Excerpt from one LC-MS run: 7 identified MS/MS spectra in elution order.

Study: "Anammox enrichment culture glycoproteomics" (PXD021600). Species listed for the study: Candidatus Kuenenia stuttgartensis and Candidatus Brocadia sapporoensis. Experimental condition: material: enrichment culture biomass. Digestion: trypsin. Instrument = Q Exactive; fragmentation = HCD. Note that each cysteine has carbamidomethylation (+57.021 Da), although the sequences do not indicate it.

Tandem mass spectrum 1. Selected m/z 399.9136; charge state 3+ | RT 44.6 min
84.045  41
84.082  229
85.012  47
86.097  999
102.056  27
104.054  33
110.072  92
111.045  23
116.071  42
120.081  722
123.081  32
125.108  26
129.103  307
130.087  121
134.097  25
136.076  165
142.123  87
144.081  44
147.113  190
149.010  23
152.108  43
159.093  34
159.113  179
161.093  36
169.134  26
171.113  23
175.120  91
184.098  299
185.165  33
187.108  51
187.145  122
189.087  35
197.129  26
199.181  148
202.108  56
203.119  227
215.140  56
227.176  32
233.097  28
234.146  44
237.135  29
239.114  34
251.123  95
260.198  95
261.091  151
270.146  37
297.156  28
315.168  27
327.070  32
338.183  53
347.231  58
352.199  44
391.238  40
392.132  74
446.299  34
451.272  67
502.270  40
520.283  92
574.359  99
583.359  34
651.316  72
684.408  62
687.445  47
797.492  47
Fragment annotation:
m/z 147.113: y1 +K
m/z 234.146: y2 +S
m/z 347.231: y3 +L
m/z 446.299: y4 +V
m/z 583.359: y5 +H
m/z 684.408: y6 +T
m/z 797.492: y7 +I
m/z 215.140: b2 +LT
m/z 129.103: y1-H2O
m/z 130.087: y1-NH3
m/z 197.129: b2-H2O
m/z 187.145: a2
m/z 338.183: THV internal
m/z 352.199: ITH internal
m/z 451.272: VITH internal
m/z 84.082: imm(K-NH3)
m/z 86.097: imm(L/I)
m/z 110.072: imm(H)
First choice: LTSVITHVLSK - 99%
Precursor mass error: +5.1 ppm; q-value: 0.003; Residues the ladder does not order: L1-T2, S3-V4

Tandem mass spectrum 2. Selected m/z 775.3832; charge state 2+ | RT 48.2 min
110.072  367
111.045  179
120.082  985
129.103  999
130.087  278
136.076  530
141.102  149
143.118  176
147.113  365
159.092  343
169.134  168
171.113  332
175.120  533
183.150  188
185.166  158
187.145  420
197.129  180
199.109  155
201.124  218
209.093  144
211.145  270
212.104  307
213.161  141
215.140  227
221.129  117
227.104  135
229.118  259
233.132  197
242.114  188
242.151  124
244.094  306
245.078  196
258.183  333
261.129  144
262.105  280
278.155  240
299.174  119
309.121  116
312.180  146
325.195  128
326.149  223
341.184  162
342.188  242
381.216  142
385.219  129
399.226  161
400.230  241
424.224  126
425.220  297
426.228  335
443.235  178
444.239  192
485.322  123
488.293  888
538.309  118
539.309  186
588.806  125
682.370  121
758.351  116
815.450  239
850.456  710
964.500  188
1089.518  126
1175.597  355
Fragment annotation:
m/z 175.120: y1 +R
m/z 312.180: y2 +H
m/z 682.370: y5 +EQL
m/z 850.456: y7 +PA
m/z 964.500: y8 +N
m/z 1175.597: y10 +PN
m/z 227.104: b2 +EP
m/z 209.093: b2-H2O
m/z 199.109: a2
m/z 326.149: PNN internal
m/z 110.072: imm(H)
m/z 120.082: imm(F)
First choice: EPFPNNPAEQLHR picked at isotope +1 - 99%
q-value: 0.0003; Organism: Kuenenia stuttgartiensis; Residues the ladder does not order: E1-P2, P4-N5, P7-A8, E9-L11

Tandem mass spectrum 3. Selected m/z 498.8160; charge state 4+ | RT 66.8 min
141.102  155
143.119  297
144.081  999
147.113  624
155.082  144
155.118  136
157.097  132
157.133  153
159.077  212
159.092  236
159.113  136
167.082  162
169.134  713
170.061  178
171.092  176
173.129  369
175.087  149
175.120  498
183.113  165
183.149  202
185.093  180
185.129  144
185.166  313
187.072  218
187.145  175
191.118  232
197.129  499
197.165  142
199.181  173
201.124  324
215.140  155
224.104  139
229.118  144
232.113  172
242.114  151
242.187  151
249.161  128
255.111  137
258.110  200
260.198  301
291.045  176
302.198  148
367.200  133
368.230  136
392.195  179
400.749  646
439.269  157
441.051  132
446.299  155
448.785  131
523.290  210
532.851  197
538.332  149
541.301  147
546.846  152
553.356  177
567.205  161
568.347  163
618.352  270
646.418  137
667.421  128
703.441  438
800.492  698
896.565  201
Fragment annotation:
m/z 147.113: y1 +K
m/z 260.198: y2 +I
m/z 446.299: y4 +SV
m/z 646.418: y6 +SL
m/z 703.441: y7 +G
m/z 800.492: y8 +P
m/z 400.749: y8++
m/z 242.187: b2 +KI
m/z 896.565: b8
m/z 448.785: b8++
m/z 546.846: b10++ +PV
m/z 215.140: y4-NH3++
m/z 538.332: b5-NH3
m/z 224.104: PGS-H2O internal
m/z 242.114: PGS internal
m/z 439.269: NKVP internal
m/z 541.301: PGSLSV internal
First choice: KIAIENKVPVVPGSLSVIK picked at isotope +1 - 99%
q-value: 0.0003; Organism: Kuenenia stuttgartiensis; Residues the ladder does not order: K1-I2, A3-V8, P9-V10, S14-L15, S16-V17

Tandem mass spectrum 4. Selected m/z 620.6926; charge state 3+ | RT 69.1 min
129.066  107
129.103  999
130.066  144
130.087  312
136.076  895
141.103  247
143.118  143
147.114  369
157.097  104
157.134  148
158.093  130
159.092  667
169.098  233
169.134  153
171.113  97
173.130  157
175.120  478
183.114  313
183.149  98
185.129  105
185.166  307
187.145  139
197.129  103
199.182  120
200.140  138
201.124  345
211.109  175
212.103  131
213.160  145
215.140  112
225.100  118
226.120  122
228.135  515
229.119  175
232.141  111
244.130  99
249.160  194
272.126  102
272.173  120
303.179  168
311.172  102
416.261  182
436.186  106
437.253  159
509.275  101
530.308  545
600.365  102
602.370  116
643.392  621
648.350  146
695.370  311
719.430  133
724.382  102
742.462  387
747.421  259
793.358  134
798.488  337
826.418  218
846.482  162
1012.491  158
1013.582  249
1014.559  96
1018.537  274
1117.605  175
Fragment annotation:
m/z 175.120: y1 +R
m/z 232.141: y2 +G
m/z 303.179: y3 +A
m/z 416.261: y4 +L
m/z 530.308: y5 +N
m/z 643.392: y6 +L
m/z 742.462: y7 +V
m/z 1013.582: y10 +N(+0.98)GV
m/z 213.160: b2 +VI
m/z 437.253: b4 +SH
m/z 648.350: b6 +PN
m/z 747.421: b7 +V
m/z 846.482: b8 +V
m/z 1018.537: b10 +N(+0.98)G
m/z 1117.605: b11 +V
m/z 158.093: y1-NH3
m/z 185.166: a2
m/z 272.126: VN(+0.98)G internal
m/z 311.172: PNV internal
First choice: VISHPNVVN(+0.98)GVVLNLAGR picked at isotope +1 - 90%
Organism: Kuenenia stuttgartiensis; Residues the ladder does not order: V1-I2, S3-H4, P5-N6, N9-G10

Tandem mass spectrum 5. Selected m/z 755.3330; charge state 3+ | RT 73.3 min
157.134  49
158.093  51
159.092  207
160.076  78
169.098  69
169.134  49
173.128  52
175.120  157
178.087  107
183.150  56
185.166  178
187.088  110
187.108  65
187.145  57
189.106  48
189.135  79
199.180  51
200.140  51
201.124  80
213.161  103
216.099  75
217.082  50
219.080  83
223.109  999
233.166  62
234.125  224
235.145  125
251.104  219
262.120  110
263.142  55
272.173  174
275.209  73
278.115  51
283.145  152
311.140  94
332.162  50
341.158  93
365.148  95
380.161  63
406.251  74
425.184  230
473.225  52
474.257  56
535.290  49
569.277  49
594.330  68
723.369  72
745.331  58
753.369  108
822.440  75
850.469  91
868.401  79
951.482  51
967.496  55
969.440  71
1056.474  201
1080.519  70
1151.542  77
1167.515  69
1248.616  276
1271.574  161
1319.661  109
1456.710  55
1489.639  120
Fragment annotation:
m/z 275.209: y2 +KK
m/z 406.251: y3 +M
m/z 535.290: y4 +E
m/z 753.369: y6 +SM
m/z 868.401: y7 +D
m/z 969.440: y8 +T
m/z 1056.474: y9 +S
m/z 1271.574: y11 +SQ
m/z 1489.639: y13 +SM
m/z 745.331: y13++
m/z 251.104: b2 +SY
m/z 365.148: b3 +N
m/z 1167.515: y10-NH3
m/z 223.109: a2
m/z 425.184: YNF internal
First choice: SYNFYVSMSQSTDSMEMKK picked at isotope +1 - 99%
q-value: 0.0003; Organism: Kuenenia stuttgartiensis; Residues the ladder does not order: S1-Y2, F4-V6, S7-M8, S9-Q10, S14-M15

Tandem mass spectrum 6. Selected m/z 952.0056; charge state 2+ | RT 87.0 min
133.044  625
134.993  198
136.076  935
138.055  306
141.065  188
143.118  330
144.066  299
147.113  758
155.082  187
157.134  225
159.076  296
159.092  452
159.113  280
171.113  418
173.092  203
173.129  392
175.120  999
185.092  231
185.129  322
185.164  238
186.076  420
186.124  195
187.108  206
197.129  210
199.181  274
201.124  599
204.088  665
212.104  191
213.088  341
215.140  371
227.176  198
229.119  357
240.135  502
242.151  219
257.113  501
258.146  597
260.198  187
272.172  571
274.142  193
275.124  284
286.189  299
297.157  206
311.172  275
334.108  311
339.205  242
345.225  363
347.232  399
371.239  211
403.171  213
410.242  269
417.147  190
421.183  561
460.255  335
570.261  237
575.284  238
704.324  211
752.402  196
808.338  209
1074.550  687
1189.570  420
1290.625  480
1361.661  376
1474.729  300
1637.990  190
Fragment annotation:
m/z 175.120: y1 +R
m/z 345.225: y3 +VA
m/z 460.255: y4 +D
m/z 575.284: y5 +D
m/z 704.324: y6 +E
m/z 1074.550: y10
m/z 1189.570: y11 +N(+0.98)
m/z 1290.625: y12 +T
m/z 1361.661: y13 +A
m/z 1474.729: y14 +L
m/z 171.113: b2 +GL
m/z 258.146: b3 +S
m/z 240.135: b3-H2O
m/z 339.205: b4-H2O
m/z 410.242: b5-H2O
m/z 143.118: a2
First choice: GLSVALATN(+0.98)GTLVEDDVAR picked at isotope +1 - 90%
Residues the ladder does not order: G1-L2, V4-A5, G10-V13, V17-A18

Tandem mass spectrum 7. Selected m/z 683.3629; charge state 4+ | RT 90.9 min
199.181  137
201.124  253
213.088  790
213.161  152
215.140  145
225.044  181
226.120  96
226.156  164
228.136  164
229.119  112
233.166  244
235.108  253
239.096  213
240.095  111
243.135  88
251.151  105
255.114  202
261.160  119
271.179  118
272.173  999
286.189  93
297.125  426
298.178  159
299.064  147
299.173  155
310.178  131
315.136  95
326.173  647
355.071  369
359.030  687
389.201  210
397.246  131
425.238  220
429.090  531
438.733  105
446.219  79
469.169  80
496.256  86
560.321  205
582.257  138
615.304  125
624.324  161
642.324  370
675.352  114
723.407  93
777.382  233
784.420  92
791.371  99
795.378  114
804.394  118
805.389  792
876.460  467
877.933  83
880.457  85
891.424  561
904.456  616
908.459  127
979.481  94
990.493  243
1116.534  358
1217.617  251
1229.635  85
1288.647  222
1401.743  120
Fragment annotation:
m/z 310.178: y2 +YK
m/z 560.321: y4 +HI
m/z 675.352: y5 +D
m/z 804.394: y6 +E
m/z 891.424: y7 +S
m/z 446.219: y7++
m/z 990.493: y8 +V
m/z 1217.617: y11 +GGL
m/z 1288.647: y12 +A
m/z 1401.743: y13 +L
m/z 642.324: b6
m/z 805.389: b7 +Y
m/z 904.456: b8 +V
m/z 1116.534: b10 +PD
m/z 1229.635: b11 +I
m/z 615.304: b11++
m/z 496.256: b5-NH3
m/z 876.460: a8
m/z 228.136: GGL internal
m/z 299.173: LAGG internal
m/z 326.173: PDI internal
m/z 469.169: SEDH internal
First choice: LADRGEYVPDIVLAGGLVSEDHIYK picked at isotope +1 - 99%
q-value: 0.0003; Organism: Kuenenia stuttgartiensis; Residues the ladder does not order: L1-E6, P9-D10, G15-L17, H22-I23, Y24-K25